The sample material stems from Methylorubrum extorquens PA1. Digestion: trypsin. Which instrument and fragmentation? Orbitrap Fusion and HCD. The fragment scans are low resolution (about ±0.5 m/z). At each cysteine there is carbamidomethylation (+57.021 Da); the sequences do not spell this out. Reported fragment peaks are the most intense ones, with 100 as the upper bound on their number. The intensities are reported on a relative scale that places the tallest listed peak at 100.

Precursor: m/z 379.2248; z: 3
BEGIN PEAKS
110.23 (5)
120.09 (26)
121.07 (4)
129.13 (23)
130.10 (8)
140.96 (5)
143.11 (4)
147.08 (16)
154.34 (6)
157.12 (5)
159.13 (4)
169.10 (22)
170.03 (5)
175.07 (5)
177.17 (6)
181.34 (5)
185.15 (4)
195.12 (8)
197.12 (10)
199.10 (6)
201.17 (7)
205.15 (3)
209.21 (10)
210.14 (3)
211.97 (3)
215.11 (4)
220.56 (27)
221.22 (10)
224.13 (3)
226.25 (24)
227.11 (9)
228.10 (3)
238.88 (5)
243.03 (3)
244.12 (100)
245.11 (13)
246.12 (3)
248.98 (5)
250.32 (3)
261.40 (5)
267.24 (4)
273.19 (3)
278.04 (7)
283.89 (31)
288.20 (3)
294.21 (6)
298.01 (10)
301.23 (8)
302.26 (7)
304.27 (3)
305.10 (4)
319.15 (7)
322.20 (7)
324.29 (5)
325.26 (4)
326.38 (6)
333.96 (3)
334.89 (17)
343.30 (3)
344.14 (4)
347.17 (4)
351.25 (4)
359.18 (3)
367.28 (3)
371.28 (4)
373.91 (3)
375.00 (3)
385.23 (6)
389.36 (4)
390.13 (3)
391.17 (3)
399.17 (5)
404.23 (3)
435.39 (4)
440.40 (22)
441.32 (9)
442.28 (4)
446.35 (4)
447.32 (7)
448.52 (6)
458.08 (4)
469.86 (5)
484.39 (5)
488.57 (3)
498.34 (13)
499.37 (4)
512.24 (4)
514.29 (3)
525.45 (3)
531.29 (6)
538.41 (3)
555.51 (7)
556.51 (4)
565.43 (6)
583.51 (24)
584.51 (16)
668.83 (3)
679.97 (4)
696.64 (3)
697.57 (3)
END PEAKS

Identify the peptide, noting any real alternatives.
LAHGFGLPVPK, near certain

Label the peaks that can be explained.
120.09 → imm(F)
129.13 → y1-H2O+
147.08 → y1+
185.15 → b2+
226.25 → y2-H2O+
244.12 → y2+
322.20 → b3+
343.30 → y3+
440.40 → y4+
441.32 → y4+ isotope
583.51 → b6+

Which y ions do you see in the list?
y1, y2, y3 and y4.